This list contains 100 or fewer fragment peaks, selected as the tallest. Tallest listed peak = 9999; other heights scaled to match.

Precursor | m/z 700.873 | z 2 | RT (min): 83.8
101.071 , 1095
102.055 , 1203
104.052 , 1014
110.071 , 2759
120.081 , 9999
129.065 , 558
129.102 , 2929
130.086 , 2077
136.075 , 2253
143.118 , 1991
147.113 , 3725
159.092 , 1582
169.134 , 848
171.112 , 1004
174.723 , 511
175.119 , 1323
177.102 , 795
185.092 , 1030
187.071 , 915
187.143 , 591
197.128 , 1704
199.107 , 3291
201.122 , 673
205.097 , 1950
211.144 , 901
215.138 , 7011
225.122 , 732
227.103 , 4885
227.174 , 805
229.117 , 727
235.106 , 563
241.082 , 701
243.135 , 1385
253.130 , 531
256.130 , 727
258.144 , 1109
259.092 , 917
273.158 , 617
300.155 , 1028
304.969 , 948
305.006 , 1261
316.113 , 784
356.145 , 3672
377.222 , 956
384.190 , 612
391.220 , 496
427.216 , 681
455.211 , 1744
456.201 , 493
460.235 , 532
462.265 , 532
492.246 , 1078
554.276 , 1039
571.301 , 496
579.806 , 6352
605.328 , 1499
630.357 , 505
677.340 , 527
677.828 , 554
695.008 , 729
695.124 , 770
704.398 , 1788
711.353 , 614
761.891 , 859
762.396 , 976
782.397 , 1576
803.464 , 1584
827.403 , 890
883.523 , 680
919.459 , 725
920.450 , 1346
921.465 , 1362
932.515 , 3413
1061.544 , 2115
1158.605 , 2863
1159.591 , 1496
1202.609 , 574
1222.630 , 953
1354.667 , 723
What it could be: {"EIPEEVVLDMVK": "confident"}
Modified residues: none | Elemental formula: C62H105N13O21S | Calculated mass: 1399.7269 Da | Explained intensity: 40% | Measured neutral mass: 1399.731 Da | Order taken from the database: E1-I2, M10-V11
Interpreted peaks:
215.138,a2
579.806,y10 2+
147.113,y1
356.145,PEE internal
932.515,y8
129.102,y1-H2O
1158.605,y10
1061.544,y9
130.086,y1-NH3
704.398,y6
455.211,PEEV internal
803.464,y7
605.328,y5
243.135,b2
102.055,a1
492.246,y4
104.052,immonium M
377.222,y3
225.122,b2-H2O
571.301,y10-NH3 2+

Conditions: Proteins were proteolysed with trypsin. Mass spectrometer Q Exactive HF-X, fragmentation HCD.